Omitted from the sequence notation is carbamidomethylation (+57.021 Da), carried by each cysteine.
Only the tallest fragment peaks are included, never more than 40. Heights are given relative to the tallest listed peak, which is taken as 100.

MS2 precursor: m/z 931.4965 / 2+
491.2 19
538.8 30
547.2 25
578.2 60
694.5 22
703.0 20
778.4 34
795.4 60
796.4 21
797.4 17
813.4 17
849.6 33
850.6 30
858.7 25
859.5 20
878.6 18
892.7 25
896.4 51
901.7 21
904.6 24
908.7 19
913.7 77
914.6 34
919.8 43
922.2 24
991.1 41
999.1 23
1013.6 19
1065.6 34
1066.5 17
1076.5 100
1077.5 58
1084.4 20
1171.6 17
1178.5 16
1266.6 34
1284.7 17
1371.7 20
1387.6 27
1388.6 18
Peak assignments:
* 491.2 = y5
* 578.2 = y6
* 778.4 = y8
* 849.6 = y9
* 1065.6 = y11
* 1178.5 = y12
* 896.4 = y18 2+
* 1013.6 = b10
* 1084.4 = b11
* 1171.6 = b12
* 1284.7 = b13
* 1371.7 = b14
* 1266.6 = b13-H2O
Rank 1: AVSLLEAIDTASLSAGSTR, probability 90%
Mods: none
Bonds covered: 8 of 18
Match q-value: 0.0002
Stretches of unproven order: V2-A7, D9-T10, A15-R19

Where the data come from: For digestion, trypsin was used. Acquired with CID fragmentation. The fragment scans are low resolution (about ±0.5 m/z).